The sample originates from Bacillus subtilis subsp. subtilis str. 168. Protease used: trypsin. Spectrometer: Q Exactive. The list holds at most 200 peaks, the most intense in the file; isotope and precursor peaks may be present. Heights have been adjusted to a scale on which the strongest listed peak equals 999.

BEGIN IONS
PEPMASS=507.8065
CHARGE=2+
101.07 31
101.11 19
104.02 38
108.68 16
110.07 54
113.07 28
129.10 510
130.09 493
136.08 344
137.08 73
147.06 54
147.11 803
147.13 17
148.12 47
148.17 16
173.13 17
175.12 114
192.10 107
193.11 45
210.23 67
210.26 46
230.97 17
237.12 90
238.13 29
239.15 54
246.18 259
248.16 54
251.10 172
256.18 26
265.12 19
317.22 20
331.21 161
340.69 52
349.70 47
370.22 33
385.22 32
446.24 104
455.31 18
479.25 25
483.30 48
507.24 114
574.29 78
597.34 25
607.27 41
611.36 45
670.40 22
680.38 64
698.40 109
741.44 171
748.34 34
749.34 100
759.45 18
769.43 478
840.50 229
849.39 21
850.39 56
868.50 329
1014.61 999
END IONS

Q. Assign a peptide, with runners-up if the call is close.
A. VRNLQSAVK [99%]

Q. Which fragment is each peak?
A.
101.07 → Q immonium
101.11 → K immonium
129.10 → y1-H2O
130.09 → y1-NH3
147.11 → y1
148.12 → y1 M+1
239.15 → b2-NH3
246.18 → y2
256.18 → b2
317.22 → y3
340.69 → b6-H2O^2+
349.70 → b6^2+
370.22 → b3
385.22 → b7^2+
455.31 → a4
483.30 → b4
611.36 → b5
670.40 → a6
680.38 → b6-H2O
698.40 → b6
741.44 → y7-H2O
759.45 → y7
769.43 → b7
840.50 → a8
868.50 → b8
1014.61 → prec

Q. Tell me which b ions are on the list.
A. b2, b3, b4, b5, b6, b7 and b8.

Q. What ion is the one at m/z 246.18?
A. m/z 246.18 is identified as y2, representing the last 2 residues (VK), charge 1+.

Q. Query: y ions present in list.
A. y1, y2, y3 and y7.

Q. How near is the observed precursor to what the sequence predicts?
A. The computed m/z is 507.8064; the error is therefore +0.3 ppm.